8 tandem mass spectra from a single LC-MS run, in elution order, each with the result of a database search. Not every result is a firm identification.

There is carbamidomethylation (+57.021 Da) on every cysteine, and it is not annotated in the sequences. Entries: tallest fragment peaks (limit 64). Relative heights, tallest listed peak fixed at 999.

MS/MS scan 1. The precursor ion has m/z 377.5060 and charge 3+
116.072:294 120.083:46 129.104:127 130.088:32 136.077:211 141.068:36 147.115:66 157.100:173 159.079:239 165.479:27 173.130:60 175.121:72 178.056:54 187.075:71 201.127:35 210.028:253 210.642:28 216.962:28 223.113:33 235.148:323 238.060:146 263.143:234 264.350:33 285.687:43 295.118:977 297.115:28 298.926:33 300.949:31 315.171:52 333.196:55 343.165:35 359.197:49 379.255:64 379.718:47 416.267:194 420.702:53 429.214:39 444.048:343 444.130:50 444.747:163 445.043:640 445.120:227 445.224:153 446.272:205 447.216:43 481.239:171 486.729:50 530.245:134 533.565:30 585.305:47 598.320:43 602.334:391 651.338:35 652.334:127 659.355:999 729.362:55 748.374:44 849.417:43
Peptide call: ASDQMQHWK (probable, 90%)
Formula: C48H71N15O15S | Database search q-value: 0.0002 | Peptide ends: one end was not made by the enzyme
Annotated peaks:
129.104,y1-H2O
130.088,y1-NH3
141.068,b2-H2O
147.115,y1
159.079,b2
333.196,y2
420.702,y6-NH3++
429.214,y6++
486.729,y7++
530.245,y8++
598.320,y4
729.362,y5

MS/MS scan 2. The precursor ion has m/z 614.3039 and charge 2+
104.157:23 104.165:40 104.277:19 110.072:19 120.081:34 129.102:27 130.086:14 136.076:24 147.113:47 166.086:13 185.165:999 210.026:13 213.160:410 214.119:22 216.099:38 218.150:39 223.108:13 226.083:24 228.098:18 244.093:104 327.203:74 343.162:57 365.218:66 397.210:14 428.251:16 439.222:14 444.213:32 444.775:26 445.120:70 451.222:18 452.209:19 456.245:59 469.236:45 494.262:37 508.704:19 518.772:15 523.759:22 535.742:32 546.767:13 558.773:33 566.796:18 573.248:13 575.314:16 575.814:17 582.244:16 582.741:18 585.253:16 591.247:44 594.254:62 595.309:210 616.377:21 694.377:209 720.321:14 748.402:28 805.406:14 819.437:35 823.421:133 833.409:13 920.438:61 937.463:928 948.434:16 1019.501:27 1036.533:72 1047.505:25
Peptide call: ASSYASWIQSK (uncertain, 50%)
Annotated peaks:
129.102,y1-H2O
130.086,y1-NH3
136.076,Imm-Y
147.113,y1
228.098,b3-H2O
748.402,y6
819.437,y7

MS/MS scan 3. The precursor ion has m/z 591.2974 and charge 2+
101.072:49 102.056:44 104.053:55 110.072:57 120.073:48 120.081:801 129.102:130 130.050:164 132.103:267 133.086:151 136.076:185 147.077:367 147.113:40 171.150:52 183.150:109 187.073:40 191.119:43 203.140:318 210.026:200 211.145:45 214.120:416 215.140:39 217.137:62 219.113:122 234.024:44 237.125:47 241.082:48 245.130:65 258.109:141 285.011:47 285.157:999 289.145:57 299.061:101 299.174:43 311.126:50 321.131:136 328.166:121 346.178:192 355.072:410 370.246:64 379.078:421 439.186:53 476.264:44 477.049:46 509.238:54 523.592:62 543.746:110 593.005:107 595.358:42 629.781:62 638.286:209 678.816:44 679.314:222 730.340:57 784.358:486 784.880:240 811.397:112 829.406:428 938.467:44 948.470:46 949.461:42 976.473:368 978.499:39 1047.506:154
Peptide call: VNAIPFTYEQ (probable, 95%)
Formula: C55H80N12O17 | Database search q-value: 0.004 | Peptide ends: one end was not made by the enzyme
Annotated peaks:
101.072,Imm-Q
102.056,Imm-E
120.081,Imm-F
130.050,y1-NH3
136.076,Imm-Y
147.077,y1
214.120,b2
258.109,y2-H2O
285.157,b3
299.174,internal NAI
328.166,internal PFT-H2O
346.178,internal PFT
439.186,y3
638.286,internal PFTYE
784.358,y6

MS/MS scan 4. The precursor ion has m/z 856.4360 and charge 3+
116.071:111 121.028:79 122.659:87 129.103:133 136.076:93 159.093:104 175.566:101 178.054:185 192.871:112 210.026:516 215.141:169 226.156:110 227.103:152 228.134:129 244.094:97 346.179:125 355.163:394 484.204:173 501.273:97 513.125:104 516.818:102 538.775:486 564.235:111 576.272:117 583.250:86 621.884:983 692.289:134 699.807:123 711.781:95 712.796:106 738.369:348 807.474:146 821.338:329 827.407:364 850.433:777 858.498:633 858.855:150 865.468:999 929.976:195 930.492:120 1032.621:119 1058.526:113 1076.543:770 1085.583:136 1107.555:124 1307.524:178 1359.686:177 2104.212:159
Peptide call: QPEPEQEPGMSDPLPKPLRDPLP (probable, 90%)
Formula: C113H179N29O37S | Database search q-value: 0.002 | Peptide ends: one end was not made by the enzyme
Annotated peaks:
116.071,y1
226.156,internal PK
227.103,internal PE
355.163,b3
484.204,internal EPEQ
516.818,y9++
564.235,b5-NH3
621.884,y11++
692.289,b6-NH3
807.474,y7
821.338,b7-NH3
850.433,p-H2O+++
865.468,y16++
1032.621,y9
1058.526,y19++
1307.524,b12-H2O

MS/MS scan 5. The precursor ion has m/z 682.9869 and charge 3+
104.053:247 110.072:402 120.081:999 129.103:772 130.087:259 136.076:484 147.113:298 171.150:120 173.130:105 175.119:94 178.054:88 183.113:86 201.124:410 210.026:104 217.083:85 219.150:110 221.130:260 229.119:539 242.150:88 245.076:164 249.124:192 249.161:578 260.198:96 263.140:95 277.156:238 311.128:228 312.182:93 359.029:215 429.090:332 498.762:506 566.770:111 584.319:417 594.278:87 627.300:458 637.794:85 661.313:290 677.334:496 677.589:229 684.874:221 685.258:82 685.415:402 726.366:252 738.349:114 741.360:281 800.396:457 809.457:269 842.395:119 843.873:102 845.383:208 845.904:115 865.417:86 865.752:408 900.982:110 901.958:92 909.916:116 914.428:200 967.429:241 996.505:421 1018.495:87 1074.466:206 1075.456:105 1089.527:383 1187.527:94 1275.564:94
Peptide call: IDESQSLSLCGMVWEHR (secure, 99%)
Formula: C86H135N25O29S2 | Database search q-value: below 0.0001 | Peptide ends: one end was not made by the enzyme
Annotated peaks:
104.053,Imm-M
110.072,Imm-H
175.119,y1
201.124,a2
229.119,b2
312.182,y2
594.278,y9++
627.300,y4
637.794,y10++
726.366,y5
842.395,b8-H2O
845.383,y14++
909.916,y15++
914.428,y7
967.429,y16++
1074.466,y8
1187.527,y9

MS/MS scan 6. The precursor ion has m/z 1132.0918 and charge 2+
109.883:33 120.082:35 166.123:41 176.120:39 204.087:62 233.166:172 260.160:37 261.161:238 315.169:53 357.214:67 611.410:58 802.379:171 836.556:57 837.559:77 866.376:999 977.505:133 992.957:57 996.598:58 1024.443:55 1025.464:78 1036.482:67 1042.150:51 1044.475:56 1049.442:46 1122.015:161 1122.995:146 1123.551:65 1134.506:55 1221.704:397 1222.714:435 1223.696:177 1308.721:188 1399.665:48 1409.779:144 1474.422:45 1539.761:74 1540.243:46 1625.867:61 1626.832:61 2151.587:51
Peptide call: FIVDYSETSPQCPKPGVILL (probable, 90%)
Formula: C104H163N23O31S | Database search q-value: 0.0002 | Peptide ends: one end was not made by the enzyme
Annotated peaks:
120.082,Imm-F
233.166,a2
261.161,b2
611.410,y6
836.556,y8
996.598,y9
1024.443,b9-H2O
1221.704,y11
1222.714,y11 isotope
1308.721,y12
1409.779,y13
1625.867,y15

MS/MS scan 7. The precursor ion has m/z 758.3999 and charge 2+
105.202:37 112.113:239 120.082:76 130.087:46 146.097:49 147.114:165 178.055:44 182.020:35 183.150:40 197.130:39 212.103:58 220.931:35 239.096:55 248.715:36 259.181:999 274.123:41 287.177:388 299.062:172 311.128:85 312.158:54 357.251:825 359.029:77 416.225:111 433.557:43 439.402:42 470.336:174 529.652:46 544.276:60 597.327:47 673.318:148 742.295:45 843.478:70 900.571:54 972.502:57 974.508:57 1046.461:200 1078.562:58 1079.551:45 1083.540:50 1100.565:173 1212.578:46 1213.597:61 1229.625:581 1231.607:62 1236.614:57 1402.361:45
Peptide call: (+26)-FLEQECNVLPLK (favoured, 80%)
Annotated peaks:
120.082,Imm-F
130.087,y1-NH3
146.097,a1
147.114,y1
259.181,a2
287.177,b2
357.251,y3
416.225,b3
470.336,y4
544.276,b4
673.318,b5
843.478,y7
1046.461,b8
1083.540,y9-NH3
1100.565,y9
1212.578,y10-NH3
1229.625,y10

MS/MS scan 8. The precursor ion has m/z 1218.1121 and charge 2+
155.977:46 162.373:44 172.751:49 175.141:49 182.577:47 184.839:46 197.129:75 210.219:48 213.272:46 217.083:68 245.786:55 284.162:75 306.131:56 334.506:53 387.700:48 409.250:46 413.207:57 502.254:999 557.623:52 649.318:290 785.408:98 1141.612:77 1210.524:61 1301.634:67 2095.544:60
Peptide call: VLEVDTQGTVVCSLDGLFPVSEA (probable, 90%)
Formula: C106H171N25O38S | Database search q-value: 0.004 | Peptide ends: one end was not made by the enzyme
Annotated peaks:
197.129,internal PV
217.083,internal DT
284.162,internal PVS
306.131,y3
413.207,internal PVSE
502.254,y5
649.318,y6
785.408,b7
1141.612,b11
1301.634,b12

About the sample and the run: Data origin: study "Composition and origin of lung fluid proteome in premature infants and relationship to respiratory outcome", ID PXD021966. The sample material stems from Homo sapiens. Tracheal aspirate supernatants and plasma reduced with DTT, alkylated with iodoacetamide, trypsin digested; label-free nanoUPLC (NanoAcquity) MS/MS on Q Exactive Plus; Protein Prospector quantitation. Sample details: material: tracheal aspirate; clinical group: intubated premature infant with lung injury. Protease used: trypsin. These are HCD spectra.